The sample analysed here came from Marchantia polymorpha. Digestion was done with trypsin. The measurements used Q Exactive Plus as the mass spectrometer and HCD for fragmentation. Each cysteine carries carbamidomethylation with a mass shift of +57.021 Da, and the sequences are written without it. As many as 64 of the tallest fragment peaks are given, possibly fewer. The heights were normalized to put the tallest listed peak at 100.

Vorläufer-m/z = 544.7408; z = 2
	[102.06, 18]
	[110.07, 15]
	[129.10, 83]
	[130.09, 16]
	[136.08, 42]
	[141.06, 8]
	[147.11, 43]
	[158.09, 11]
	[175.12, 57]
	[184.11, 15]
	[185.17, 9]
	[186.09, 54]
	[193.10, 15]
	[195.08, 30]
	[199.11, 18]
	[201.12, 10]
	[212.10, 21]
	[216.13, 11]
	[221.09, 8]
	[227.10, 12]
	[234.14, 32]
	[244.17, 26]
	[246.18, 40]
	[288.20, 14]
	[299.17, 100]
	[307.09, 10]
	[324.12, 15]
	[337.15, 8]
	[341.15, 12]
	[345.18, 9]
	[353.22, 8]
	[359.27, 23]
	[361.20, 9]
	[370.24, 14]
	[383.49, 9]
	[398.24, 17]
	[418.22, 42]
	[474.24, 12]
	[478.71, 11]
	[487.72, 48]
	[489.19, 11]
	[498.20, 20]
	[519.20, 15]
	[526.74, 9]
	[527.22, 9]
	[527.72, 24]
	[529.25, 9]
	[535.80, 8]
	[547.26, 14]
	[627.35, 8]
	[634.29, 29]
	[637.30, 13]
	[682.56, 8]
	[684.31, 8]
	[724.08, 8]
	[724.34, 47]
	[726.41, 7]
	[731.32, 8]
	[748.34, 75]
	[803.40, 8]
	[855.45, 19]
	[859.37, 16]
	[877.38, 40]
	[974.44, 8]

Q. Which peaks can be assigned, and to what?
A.
m/z 175.12: y1 +R
m/z 361.20: y2 +W
m/z 418.22: y3 +G
m/z 547.26: y4 +E
m/z 634.29: y5 +S
m/z 748.34: y6 +N
m/z 877.38: y7 +E
m/z 974.44: y8 +P
m/z 487.72: y8^2+
m/z 212.10: b2 +NP
m/z 341.15: b3 +E
m/z 158.09: y1-17
m/z 529.25: y4-18
m/z 731.32: y6-17
m/z 859.37: y7-18
m/z 478.71: y8-18^2+
m/z 195.08: b2-17
m/z 324.12: b3-17
m/z 184.11: a2
m/z 102.06: imm E

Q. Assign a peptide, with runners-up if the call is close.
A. NPENSEGWR
Est. probability: 99%
Competing matches: none